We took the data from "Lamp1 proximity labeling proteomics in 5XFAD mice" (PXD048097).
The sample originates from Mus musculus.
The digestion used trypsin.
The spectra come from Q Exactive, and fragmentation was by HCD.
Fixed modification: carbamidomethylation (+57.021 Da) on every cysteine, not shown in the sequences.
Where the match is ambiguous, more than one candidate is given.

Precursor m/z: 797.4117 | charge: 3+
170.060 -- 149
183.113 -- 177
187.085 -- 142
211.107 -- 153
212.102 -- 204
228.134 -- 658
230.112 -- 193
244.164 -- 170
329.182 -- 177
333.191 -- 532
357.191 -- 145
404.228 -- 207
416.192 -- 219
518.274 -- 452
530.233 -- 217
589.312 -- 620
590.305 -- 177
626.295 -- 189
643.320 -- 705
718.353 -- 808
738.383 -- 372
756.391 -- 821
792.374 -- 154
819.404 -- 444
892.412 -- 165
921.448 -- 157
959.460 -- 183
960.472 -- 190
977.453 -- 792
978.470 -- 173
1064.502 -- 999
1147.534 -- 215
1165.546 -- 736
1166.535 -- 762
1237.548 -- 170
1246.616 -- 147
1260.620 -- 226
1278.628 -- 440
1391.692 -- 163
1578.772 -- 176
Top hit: EARINTQWLLTSGTTEANAWK
Assignment confidence: near certain, 99%
Bonds covered: 12 of 20
From protein: Streptavidin (P22629)
Cleavage: one end was not made by the enzyme
Residues whose order the peaks leave open: E1-R3, I4-W8, G13-T14, W20-K21
Fragment matches: 1064.502 = y10 | 718.353 = y6 | 977.453 = y9 | 1165.546 = y11 | 228.134 = internal-IN | 589.312 = y5 | 333.191 = y2 | 518.274 = y4 | 819.404 = y7 | 1278.628 = y12 | 1260.620 = y12-H2O | 416.192 = internal-TQW | 530.233 = internal-NTQW | 1147.534 = y11-H2O | 404.228 = y3 | 212.102 = internal-TQ-H2O | 230.112 = internal-TQ | 960.472 = y9-H2O iso1 | 959.460 = y9-H2O | 329.182 = internal-INT | 1391.692 = y13 | 357.191 = b3